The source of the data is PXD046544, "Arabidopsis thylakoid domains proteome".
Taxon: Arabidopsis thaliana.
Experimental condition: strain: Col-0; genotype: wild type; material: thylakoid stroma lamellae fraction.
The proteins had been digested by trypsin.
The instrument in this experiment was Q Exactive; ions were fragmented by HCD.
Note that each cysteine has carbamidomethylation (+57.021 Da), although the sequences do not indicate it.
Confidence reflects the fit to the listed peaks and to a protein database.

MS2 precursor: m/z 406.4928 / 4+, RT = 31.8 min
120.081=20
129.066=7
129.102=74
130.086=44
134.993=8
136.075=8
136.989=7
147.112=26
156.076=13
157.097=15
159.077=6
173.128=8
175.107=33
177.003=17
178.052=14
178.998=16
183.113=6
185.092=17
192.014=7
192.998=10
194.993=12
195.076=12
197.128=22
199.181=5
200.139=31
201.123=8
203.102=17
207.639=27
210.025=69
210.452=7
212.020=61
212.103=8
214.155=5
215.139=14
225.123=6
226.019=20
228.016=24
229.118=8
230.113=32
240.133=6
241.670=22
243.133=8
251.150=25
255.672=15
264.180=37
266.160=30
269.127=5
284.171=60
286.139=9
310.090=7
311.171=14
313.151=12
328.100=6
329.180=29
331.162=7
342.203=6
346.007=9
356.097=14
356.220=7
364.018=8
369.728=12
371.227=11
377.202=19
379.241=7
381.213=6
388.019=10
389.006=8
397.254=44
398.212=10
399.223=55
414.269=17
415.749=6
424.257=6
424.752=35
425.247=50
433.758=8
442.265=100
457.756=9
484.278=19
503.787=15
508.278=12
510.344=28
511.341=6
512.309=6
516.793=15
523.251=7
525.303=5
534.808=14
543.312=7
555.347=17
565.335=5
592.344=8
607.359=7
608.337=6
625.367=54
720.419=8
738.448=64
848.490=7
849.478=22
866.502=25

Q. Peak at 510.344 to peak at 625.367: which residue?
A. A difference of 115.023 is observed; it matches aspartate (D), residue mass 115.027.

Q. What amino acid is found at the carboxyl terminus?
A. K, that is, lysine.

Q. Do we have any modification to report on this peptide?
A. None to report.

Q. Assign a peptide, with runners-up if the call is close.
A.
1. AKEIITTQIDILHK	99%

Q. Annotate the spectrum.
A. 442.265 (b4), 129.102 (y1-H2O), 738.448 (y6), 284.171 (y2), 625.367 (y5), 397.254 (y3), 130.086 (y1-NH3), 424.752 (y7-H2O(2+)), 175.107 (internal-TT-CO), 230.113 (internal-TQ), 200.139 (b2), 266.160 (y2-H2O), 329.180 (b3), 510.344 (y4), 147.112 (y1), 866.502 (y7), 251.150 (internal-LH), 849.478 (y7-NH3), 197.128 (internal-IT-H2O), 484.278 (y8(2+)), 414.269 (a4), 555.347 (b5), 203.102 (internal-TT), 185.092 (internal-TT-H2O), 255.672 (y4(2+)), 534.808 (y9(2+)), 215.139 (internal-IT), 311.171 (b3-H2O), 313.151 (internal-TTQ-H2O), 369.728 (y6(2+)), 371.227 (internal-KEI), 433.758 (y7(2+)), 201.123 (internal-ID-CO), 243.133 (internal-EI), 229.118 (internal-ID), 212.103 (internal-TQ-H2O), 379.241 (y3-H2O), 356.220 (internal-EII), 848.490 (y7-H2O), 607.359 (y5-H2O), 331.162 (internal-TTQ), 342.203 (internal-IDI), 225.123 (internal-EI-H2O), 183.113 (b2-NH3), 608.337 (y5-NH3), 424.257 (b4-H2O)

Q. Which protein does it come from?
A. ATP-dependent zinc metalloprotease FTSH 5, chloroplastic (FTSH5, Q9FH02), residues 661 to 674; it is shared, with other genes numbering 2.

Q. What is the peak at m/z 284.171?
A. The ion at m/z 284.171 is y2, corresponding to the last 2 residues (HK), charge 1+.